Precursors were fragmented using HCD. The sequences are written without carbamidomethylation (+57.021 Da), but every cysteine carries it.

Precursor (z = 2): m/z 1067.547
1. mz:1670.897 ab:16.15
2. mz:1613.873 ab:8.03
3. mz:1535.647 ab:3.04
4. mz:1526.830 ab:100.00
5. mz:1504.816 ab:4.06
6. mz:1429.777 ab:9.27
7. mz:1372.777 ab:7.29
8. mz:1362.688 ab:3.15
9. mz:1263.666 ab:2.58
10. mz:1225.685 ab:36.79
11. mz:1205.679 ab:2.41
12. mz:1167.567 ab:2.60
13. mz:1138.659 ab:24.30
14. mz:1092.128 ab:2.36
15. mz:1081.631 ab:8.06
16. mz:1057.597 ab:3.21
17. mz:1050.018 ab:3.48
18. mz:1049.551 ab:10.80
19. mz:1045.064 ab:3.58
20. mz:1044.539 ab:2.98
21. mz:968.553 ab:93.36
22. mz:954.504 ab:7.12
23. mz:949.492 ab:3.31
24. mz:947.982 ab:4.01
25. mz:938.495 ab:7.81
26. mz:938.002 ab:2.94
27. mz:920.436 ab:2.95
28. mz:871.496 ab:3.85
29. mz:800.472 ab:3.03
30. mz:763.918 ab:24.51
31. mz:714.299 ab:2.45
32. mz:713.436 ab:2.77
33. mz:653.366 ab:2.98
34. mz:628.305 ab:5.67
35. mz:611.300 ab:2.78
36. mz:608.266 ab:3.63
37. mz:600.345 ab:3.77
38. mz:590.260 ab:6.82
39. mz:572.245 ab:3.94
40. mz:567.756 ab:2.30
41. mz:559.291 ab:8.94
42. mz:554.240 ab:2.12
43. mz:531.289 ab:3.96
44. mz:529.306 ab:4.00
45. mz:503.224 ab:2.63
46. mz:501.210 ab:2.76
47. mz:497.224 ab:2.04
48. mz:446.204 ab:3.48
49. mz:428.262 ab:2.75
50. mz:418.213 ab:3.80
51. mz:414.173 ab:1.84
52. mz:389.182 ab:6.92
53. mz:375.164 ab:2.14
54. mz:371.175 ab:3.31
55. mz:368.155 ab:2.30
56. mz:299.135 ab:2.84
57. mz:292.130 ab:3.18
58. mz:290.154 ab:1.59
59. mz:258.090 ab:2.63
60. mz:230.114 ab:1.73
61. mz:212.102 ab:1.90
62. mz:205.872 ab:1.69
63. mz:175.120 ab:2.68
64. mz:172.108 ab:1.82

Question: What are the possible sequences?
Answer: AASSFGSPGFSGLPASLATGPVR - 99%

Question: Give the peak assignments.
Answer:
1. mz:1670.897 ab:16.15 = y18
2. mz:1613.873 ab:8.03 = y17
3. mz:1535.647 ab:3.04 = ?
4. mz:1526.830 ab:100.00 = y16
5. mz:1504.816 ab:4.06 = ?
6. mz:1429.777 ab:9.27 = y15
7. mz:1372.777 ab:7.29 = y14
8. mz:1362.688 ab:3.15 = ?
9. mz:1263.666 ab:2.58 = ?
10. mz:1225.685 ab:36.79 = y13
11. mz:1205.679 ab:2.41 = ?
12. mz:1167.567 ab:2.60 = ?
13. mz:1138.659 ab:24.30 = y12
14. mz:1092.128 ab:2.36 = ?
15. mz:1081.631 ab:8.06 = y11
16. mz:1057.597 ab:3.21 = ?
17. mz:1050.018 ab:3.48 = ?
18. mz:1049.551 ab:10.80 = ?
19. mz:1045.064 ab:3.58 = ?
20. mz:1044.539 ab:2.98 = ?
21. mz:968.553 ab:93.36 = y10
22. mz:954.504 ab:7.12 = ?
23. mz:949.492 ab:3.31 = ?
24. mz:947.982 ab:4.01 = ?
25. mz:938.495 ab:7.81 = ?
26. mz:938.002 ab:2.94 = ?
27. mz:920.436 ab:2.95 = ?
28. mz:871.496 ab:3.85 = y9
29. mz:800.472 ab:3.03 = y8
30. mz:763.918 ab:24.51 = y16^2
31. mz:714.299 ab:2.45 = ?
32. mz:713.436 ab:2.77 = y7
33. mz:653.366 ab:2.98 = ?
34. mz:628.305 ab:5.67 = ?
35. mz:611.300 ab:2.78 = ?
36. mz:608.266 ab:3.63 = b7
37. mz:600.345 ab:3.77 = y6
38. mz:590.260 ab:6.82 = b7-18
39. mz:572.245 ab:3.94 = ?
40. mz:567.756 ab:2.30 = ?
41. mz:559.291 ab:8.94 = int PGFSGL
42. mz:554.240 ab:2.12 = ?
43. mz:531.289 ab:3.96 = ?
44. mz:529.306 ab:4.00 = y5
45. mz:503.224 ab:2.63 = b6-18
46. mz:501.210 ab:2.76 = ?
47. mz:497.224 ab:2.04 = ?
48. mz:446.204 ab:3.48 = b5-18
49. mz:428.262 ab:2.75 = y4
50. mz:418.213 ab:3.80 = ?
51. mz:414.173 ab:1.84 = ?
52. mz:389.182 ab:6.92 = int FGSP
53. mz:375.164 ab:2.14 = ?
54. mz:371.175 ab:3.31 = ?
55. mz:368.155 ab:2.30 = ?
56. mz:299.135 ab:2.84 = b4-18
57. mz:292.130 ab:3.18 = int SFG
58. mz:290.154 ab:1.59 = ?
59. mz:258.090 ab:2.63 = ?
60. mz:230.114 ab:1.73 = b3
61. mz:212.102 ab:1.90 = b3-18
62. mz:205.872 ab:1.69 = ?
63. mz:175.120 ab:2.68 = y1
64. mz:172.108 ab:1.82 = ?